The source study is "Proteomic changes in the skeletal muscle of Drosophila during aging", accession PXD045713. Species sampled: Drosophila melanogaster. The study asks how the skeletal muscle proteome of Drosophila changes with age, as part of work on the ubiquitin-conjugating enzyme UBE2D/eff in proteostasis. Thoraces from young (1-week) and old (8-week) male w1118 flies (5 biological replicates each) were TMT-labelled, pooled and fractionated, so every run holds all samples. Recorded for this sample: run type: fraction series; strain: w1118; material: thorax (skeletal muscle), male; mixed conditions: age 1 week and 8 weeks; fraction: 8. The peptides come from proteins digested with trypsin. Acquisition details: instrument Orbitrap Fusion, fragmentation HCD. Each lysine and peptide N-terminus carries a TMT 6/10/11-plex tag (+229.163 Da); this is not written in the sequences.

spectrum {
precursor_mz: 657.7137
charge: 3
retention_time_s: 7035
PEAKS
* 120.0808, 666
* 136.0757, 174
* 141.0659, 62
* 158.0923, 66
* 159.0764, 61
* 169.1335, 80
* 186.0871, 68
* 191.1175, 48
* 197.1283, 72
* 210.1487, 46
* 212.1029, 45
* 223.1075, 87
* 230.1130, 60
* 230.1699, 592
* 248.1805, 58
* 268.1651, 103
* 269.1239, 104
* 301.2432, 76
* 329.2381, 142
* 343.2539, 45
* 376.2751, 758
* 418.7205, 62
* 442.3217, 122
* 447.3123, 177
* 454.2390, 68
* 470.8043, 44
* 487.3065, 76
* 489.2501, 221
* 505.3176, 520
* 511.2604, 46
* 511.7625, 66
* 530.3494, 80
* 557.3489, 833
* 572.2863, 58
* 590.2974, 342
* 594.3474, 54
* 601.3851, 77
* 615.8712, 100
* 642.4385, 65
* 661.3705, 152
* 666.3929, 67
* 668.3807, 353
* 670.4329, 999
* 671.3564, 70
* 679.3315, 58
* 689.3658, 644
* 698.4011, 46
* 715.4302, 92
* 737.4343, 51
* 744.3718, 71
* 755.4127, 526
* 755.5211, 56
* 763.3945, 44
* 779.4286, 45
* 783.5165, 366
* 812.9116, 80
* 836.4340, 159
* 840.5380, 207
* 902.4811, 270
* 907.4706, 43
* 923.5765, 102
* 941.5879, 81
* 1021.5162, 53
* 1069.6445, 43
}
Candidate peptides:
1. VIDLIGTQFSYEK, almost certain
Calculated mass: 1970.1130 Da; Error: +3.2 ppm; Explained intensity: 65%; Backbone bonds with an ion: 12 of 12; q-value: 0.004; Protein: Ubiquitin carboxyl-terminal hydrolase 47 (Usp47, Q24574); Protein positions: 38-50; Organism: Drosophila melanogaster; Observed mass: 1970.119 Da
Matched peaks:
| m/z | ion |
|---|---|
| 120.0808 | imm. F |
| 136.0757 | imm. Y |
| 141.0659 | GT-H2O internal |
| 159.0764 | GT internal |
| 212.1029 | TQ-H2O internal |
| 230.1130 | TQ internal |
| 230.1699 | whole tag |
| 301.2432 | a1 |
| 329.2381 | b1 |
| 376.2751 | y1 |
| 442.3217 | b2 |
| 487.3065 | y2-H2O |
| 505.3176 | y2 |
| 557.3489 | b3 |
| 642.4385 | a4 |
| 668.3807 | y3 |
| 670.4329 | b4 |
| 755.4127 | y4 |
| 755.5211 | a5 |
| 783.5165 | b5 |
| 840.5380 | b6 |
| 902.4811 | y5 |
| 923.5765 | b7-H2O |
| 941.5879 | b7 |
| 1069.6445 | b8 |